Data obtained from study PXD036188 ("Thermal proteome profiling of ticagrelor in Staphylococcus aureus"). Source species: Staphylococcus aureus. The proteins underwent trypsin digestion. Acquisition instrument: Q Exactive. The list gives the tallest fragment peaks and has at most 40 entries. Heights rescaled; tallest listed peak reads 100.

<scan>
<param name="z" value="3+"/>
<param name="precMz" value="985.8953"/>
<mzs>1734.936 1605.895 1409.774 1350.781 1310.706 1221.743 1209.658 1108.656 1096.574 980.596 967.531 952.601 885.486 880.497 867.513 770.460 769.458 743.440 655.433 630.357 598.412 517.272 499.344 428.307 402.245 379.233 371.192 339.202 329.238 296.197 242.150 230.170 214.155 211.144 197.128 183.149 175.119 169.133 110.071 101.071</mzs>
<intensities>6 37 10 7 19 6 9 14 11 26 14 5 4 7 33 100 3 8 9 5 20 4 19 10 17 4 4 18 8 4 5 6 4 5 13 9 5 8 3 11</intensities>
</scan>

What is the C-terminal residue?
Arginine, written R.

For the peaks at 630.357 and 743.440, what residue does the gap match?
A gap of 113.083 fits leucine or isoleucine (L/I), residue mass 113.084.

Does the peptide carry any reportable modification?
The answer is yes: a TMT 6/10/11-plex tag on the N-terminus.

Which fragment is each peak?
y1 at 175.119, y3 at 402.245, y4 at 517.272, y5 at 630.357, y6 at 743.440, y7 at 880.497, y8 at 967.531, y9 at 1096.574, y10 at 1209.658, y11 at 1310.706, y12 at 1409.774, y14 at 1605.895, y15 at 1734.936, b1 at 329.238, b2 at 428.307, b3 at 499.344, b4 at 598.412, b5 at 655.433, b6 at 770.460, b7 at 867.513, b8 at 980.596, b9 at 1108.656, b10 at 1221.743, b11 at 1350.781, a8 at 952.601, internal PV-CO at 169.133, internal PI-CO at 183.149, internal PV at 197.128, internal PI at 211.144, internal IQ-CO at 214.155, internal IQ at 242.150, internal PVV at 296.197, internal PIQ at 339.202, internal QIE at 371.192, immonium Q at 101.071, immonium H at 110.071, intact tag at 230.170

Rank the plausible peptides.
[TMT6plex]-VVAVGDPIQIEPVVTLESHLIDNIR, probability 99%

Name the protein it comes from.
ATPase (GAY51_03070, A0A6A9GT11), residues 788 to 812; it is shared, with other genes numbering 14.

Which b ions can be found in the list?
b1, b2, b3, b4, b5, b6, b7, b8, b9, b10 and b11.

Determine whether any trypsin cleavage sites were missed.
Zero.

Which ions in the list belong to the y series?
y1, y3, y4, y5, y6, y7, y8, y9, y10, y11, y12, y14 and y15.